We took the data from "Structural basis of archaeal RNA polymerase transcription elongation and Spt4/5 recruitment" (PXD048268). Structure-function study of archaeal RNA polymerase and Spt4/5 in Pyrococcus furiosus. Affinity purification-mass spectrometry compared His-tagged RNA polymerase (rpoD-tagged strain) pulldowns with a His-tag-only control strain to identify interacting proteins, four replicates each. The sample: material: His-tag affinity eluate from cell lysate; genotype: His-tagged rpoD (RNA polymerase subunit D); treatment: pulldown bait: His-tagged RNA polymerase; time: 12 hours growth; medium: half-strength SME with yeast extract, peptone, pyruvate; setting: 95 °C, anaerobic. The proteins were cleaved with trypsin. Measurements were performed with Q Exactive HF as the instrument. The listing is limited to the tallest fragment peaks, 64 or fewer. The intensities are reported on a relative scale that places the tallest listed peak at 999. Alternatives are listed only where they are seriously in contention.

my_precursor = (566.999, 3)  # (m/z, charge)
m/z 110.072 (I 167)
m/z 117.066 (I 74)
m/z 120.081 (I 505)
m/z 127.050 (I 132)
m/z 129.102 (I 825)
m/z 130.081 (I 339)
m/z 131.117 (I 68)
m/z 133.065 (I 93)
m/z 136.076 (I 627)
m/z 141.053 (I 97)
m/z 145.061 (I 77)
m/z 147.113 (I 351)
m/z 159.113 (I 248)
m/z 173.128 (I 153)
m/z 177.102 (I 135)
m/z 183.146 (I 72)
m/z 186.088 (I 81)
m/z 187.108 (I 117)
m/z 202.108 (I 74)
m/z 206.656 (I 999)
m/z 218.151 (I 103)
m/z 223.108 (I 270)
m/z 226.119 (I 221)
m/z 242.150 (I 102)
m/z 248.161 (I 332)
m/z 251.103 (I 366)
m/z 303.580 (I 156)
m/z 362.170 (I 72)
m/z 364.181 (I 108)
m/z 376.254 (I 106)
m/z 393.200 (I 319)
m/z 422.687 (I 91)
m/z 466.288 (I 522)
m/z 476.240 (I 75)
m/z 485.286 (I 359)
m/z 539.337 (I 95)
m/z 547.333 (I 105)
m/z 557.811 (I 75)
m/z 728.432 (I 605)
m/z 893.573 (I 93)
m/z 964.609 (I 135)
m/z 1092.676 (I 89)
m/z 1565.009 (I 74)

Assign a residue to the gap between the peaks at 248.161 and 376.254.
The spacing of 128.093 matches lysine (K), whose residue mass is 128.095.

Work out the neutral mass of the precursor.
1697.975 Da, which is the difference m/z − 1.00728 multiplied by 3.

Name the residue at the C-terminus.
Lysine (K).

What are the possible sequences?
GSVSYLQALKYLKTK 0.99

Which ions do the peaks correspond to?
117.066 a2+; 127.050 b2-H2O+; 129.102 y1-H2O+; 136.076 immonium Y; 145.061 b2+; 147.113 y1+; 226.119 b3-H2O+; 248.161 y2+; 376.254 y3+; 728.432 y12++; 893.573 y7+; 964.609 y8+; 1092.676 y9+

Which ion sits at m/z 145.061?
That peak, m/z 145.061, is b2+: the first 2 residues (GS), charge 1+.

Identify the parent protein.
Uncharacterized protein (PFDSM3638_02810, A0A5C0XNQ3), residues 8 to 22.

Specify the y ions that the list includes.
y1, y2, y3, y7, y8, y9 and y12.